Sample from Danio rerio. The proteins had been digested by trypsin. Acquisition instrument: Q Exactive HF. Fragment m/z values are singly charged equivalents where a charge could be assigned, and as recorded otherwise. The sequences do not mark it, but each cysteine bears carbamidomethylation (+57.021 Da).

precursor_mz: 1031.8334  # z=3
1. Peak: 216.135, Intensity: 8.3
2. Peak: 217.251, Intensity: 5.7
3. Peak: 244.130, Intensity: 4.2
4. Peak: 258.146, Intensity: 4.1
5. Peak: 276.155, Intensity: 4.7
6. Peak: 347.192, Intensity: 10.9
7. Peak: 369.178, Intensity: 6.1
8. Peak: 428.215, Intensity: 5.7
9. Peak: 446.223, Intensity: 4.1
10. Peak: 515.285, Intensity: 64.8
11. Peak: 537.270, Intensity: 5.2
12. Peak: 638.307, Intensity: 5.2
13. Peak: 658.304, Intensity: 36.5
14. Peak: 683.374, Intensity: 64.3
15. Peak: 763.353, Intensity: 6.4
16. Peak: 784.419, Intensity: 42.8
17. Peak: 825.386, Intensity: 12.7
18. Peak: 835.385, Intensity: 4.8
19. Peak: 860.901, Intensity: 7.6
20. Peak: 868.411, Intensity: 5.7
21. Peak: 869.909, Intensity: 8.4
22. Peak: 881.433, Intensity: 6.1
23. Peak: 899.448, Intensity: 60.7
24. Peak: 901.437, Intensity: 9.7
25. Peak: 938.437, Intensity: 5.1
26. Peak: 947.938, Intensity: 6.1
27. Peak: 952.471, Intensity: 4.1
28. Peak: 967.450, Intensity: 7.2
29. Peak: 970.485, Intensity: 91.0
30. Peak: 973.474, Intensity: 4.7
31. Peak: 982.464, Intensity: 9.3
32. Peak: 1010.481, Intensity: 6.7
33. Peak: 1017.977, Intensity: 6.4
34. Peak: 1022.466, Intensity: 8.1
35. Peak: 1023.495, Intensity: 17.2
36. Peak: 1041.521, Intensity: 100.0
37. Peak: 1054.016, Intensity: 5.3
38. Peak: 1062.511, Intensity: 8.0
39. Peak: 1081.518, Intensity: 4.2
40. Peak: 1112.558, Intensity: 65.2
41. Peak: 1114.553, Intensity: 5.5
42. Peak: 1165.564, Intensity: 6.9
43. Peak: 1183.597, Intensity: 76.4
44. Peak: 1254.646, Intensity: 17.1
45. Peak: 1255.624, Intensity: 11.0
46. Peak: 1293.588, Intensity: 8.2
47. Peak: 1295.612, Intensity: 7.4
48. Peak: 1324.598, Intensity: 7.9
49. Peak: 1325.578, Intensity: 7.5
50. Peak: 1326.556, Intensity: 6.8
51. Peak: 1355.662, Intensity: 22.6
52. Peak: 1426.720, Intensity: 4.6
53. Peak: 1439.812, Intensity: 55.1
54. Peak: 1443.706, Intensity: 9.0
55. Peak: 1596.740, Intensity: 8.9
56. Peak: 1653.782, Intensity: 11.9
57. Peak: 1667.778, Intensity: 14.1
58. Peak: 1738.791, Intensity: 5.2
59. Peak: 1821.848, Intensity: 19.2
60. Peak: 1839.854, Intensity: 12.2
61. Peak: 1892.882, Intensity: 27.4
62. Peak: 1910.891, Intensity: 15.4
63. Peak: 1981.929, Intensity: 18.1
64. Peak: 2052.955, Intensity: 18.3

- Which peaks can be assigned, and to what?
  276.155 y2; 347.192 y3; 515.285 y5; 258.146 y5++; 683.374 y7; 784.419 y8; 899.448 y9; 970.485 y10; 1041.521 y11; 1112.558 y12; 1183.597 y13; 1254.646 y14; 1355.662 y15; 1426.720 y16; 446.223 b4; 658.304 b6; 1295.612 b13; 763.353 b15++; 1596.740 b16; 1667.778 b17; 1738.791 b18; 869.909 b18++; 1839.854 b19; 1910.891 b20; 1981.929 b21; 2052.955 b22; 1062.511 b23++; 881.433 y9-H2O; 952.471 y10-H2O; 428.215 b4-H2O; 369.178 b7-H2O++; 835.385 b8-NH3; 825.386 b17-H2O++; 860.901 b18-H2O++; 1821.848 b19-H2O; 1892.882 b20-H2O; 982.464 b21-H2O++; 1017.977 b22-H2O++; 216.135 int(SK); 244.130 int(AAT); 537.270 int(PAPAAE)

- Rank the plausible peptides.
  TESKPDPPPTSASTEAAATAAAAADTPAPAAEK, 0.99

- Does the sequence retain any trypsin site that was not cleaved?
  Missed cleavages: none.